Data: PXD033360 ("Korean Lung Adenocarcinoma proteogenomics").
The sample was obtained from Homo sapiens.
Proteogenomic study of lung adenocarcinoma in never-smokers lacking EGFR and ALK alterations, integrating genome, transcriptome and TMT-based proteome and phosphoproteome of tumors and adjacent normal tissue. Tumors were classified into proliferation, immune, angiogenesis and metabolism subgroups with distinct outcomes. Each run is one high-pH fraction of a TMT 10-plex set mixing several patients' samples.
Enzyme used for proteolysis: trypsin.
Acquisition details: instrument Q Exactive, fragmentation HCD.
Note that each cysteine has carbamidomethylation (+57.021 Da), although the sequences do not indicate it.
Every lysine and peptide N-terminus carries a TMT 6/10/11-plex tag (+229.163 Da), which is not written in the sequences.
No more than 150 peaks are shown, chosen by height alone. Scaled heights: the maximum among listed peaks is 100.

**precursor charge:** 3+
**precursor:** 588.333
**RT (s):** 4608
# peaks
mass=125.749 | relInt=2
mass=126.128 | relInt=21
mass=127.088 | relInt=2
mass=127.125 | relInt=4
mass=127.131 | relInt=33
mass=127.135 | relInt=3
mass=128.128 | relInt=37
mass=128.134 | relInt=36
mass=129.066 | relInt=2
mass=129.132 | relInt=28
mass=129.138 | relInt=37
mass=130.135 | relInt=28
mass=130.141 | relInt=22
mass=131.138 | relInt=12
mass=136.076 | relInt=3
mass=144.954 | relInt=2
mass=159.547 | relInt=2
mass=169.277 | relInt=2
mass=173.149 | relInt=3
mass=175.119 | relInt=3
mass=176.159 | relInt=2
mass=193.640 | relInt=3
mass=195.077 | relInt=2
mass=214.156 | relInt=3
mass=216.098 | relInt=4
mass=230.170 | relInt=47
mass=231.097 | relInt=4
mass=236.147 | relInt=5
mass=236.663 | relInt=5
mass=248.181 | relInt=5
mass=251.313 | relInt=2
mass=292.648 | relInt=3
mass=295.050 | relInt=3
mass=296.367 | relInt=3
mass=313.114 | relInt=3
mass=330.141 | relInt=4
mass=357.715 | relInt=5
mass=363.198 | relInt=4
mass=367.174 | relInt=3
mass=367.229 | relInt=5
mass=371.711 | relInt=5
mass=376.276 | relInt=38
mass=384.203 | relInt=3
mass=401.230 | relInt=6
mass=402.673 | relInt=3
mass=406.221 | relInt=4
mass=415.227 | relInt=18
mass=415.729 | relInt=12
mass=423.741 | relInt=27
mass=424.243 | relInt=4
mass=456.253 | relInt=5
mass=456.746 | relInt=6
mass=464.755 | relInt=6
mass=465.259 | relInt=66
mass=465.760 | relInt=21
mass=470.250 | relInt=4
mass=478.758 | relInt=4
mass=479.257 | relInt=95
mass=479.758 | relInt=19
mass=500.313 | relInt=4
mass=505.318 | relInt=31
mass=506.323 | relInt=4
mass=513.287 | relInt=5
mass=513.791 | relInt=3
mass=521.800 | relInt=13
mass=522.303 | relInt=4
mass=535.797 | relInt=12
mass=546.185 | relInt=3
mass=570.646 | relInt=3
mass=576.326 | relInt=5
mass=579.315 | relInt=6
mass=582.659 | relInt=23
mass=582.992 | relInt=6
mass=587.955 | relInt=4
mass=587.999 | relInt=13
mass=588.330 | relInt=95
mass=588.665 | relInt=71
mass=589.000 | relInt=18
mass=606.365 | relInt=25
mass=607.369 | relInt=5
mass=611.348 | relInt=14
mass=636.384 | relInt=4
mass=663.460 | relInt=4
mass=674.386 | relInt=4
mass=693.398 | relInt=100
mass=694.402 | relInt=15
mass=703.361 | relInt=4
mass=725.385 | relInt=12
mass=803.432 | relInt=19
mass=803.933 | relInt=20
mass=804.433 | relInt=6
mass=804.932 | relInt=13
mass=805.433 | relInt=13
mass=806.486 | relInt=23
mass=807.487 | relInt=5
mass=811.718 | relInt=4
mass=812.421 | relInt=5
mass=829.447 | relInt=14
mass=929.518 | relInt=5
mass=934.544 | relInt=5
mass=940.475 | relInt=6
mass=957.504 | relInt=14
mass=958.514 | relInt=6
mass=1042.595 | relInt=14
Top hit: RNQNSQISTEK 0.99
Monoisotopic mass: 1761.9739 Da; Bond coverage: 9 of 10; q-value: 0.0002; From protein: Rho-associated protein kinase 2 (ROCK2, O75116); Protein's organism: Homo sapiens; Precursor neutral mass: 1761.977 Da; Order taken from the database: Q3-N4
Peak labels: y1 (376.276); y2 (505.318); y3 (606.365); y4 (693.398); y5 (806.486); y6 (934.544); b1++ (193.640); b2 (500.313); b4++ (371.711); b5 (829.447); b5++ (415.227); b6 (957.504); b6++ (479.257); b7++ (535.797); b8++ (579.315); b3-NH3 (611.348); b4-NH3 (725.385); b4-NH3++ (363.198); b5-NH3 (812.421); b5-H2O++ (406.221); b6-NH3 (940.475); b6-H2O++ (470.250); precursor-NH3+++ (582.659); precursor+++ (588.330); internal SQ (216.098); internal TE (231.097); internal QNS (330.141); whole tag (230.170); reporter ion (126.128); reporter ion (127.125); reporter ion (127.131); reporter ion (127.135); reporter ion (128.128); reporter ion (128.134); reporter ion (129.132); reporter ion (129.138); reporter ion (130.135); reporter ion (130.141); reporter ion (131.138); b5++ 13C (415.729); b6++ 13C (479.758); y2 13C (506.323); precursor-NH3+++ 13C (582.992); precursor+++ 13C (588.665); precursor+++ 13C2 (589.000); y3 13C (607.369); y4 13C (694.402); y5 13C (807.487); b6 13C (958.514)